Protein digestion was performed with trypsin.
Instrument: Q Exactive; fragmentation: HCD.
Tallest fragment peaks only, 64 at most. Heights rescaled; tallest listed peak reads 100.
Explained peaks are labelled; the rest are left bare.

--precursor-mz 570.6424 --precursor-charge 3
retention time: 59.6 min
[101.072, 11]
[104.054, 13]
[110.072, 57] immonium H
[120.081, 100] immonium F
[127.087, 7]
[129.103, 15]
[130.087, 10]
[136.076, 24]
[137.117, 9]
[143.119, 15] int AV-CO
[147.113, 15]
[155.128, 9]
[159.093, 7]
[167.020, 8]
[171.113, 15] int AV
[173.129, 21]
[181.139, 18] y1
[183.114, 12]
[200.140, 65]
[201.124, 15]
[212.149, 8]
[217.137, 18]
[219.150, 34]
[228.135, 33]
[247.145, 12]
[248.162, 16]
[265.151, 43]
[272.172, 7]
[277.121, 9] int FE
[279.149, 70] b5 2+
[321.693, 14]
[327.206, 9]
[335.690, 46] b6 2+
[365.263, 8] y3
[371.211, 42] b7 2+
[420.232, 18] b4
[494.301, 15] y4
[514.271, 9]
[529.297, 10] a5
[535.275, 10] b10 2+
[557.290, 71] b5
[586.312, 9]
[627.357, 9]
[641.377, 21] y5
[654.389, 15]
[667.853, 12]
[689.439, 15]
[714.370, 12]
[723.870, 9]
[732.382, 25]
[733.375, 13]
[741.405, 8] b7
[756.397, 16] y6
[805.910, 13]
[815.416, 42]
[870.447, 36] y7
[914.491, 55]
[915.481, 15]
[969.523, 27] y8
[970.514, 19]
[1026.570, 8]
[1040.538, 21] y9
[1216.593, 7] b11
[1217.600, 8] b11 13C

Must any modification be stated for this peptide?
Yes, the peptide bears a heavy SILAC label on R1 and a heavy SILAC label on R15.

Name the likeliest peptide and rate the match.
1. R(+6.02)GEAHLAVNDFELAR(+6.02) (99%)

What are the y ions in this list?
y1, y3, y4, y5, y6, y7, y8 and y9.